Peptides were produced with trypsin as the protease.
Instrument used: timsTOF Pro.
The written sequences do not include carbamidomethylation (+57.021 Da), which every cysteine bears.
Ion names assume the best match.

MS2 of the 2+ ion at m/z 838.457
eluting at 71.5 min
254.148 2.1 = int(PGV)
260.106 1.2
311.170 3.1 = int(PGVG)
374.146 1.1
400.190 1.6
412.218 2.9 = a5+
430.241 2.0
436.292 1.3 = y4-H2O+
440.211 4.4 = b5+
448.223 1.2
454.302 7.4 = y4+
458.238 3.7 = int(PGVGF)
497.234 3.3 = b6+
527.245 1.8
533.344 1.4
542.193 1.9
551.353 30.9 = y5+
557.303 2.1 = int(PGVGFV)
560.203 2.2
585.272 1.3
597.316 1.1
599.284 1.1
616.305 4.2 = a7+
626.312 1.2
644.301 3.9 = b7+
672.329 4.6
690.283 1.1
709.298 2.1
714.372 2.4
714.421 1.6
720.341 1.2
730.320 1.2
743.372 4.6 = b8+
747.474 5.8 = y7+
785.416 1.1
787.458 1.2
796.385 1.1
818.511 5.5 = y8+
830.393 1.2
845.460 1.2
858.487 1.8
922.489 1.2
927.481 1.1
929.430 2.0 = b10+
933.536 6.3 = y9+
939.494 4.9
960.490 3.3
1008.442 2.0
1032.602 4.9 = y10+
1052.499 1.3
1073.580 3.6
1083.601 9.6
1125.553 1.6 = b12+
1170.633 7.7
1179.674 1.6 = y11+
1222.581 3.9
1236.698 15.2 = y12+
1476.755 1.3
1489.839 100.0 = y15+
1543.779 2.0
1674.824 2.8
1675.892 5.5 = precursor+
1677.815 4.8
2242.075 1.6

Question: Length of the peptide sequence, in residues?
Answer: A total of 17 residues.

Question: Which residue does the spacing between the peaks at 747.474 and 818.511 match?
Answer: The two peaks differ by 71.037; this matches alanine (A), residue mass 71.037.

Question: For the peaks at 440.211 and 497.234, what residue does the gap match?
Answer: The step is 57.023; glycine (G) has residue mass 57.021 and matches it.

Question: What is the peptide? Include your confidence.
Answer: GEPGVGFVDAPVPPPIK
Estimated confidence: 99%
Probably co-isolated: AVSQMVEQMNQVSPQATEVTLPK (3+), giving 787.46 = y7+, 858.49 = y8+, 1083.60 = y10+, 1170.63 = y11+